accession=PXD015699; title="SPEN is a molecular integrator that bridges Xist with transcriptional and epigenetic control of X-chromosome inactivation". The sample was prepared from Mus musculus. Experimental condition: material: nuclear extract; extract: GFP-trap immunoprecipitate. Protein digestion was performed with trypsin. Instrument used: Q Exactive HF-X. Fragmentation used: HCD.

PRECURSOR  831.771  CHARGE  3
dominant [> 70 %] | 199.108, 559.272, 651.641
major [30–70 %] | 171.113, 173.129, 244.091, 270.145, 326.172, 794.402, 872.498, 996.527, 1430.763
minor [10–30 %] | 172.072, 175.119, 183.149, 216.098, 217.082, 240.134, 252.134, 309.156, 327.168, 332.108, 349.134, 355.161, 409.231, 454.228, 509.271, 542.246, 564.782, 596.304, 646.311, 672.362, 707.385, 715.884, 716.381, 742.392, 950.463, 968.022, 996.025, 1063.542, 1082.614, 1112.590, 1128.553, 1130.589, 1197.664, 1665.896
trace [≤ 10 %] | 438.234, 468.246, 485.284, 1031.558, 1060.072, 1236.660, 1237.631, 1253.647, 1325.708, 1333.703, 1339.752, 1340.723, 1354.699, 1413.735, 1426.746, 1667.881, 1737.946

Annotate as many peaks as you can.
349.13: y3, 559.27: y5, 672.36: y6, 1236.66: y11, 1333.70: y12, 1430.76: y13, 715.88: y13²⁺, 1112.59: y21²⁺, 199.11: b2, 270.15: b3, 438.23: b5, 509.27: b6, 596.30: b7, 950.46: b10, 1063.54: b11, 968.02: b19²⁺, 1130.59: b22²⁺, 216.10: y2-H2O, 217.08: y2-NH3, 332.11: y3-NH3, 542.25: y5-NH3, 1413.74: y13-NH3, 252.13: b3-H2O, 171.11: a2, 240.13: APA internal, 244.09: DQ internal, 326.17: PLD internal, 327.17: PAAS internal, 355.16: PEQ internal, 454.23: PLDQ internal, 468.25: PEQL internal, 716.38: y13²⁺+i

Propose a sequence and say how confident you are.
TPAPAASPEQLPPHKTPTLPLDQS [almost certain, 99%]

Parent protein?
Chromatin remodeling regulator CECR2 (Cecr2, E9Q2Z1), residues 1430 to 1453.

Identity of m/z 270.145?
That peak, m/z 270.145, is b3: the first 3 residues (TPA), charge 1+.

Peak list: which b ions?
b2, b3, b5, b6, b7, b10, b11, b19 and b22.

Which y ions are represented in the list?
y3, y5, y6, y11, y12, y13 and y21.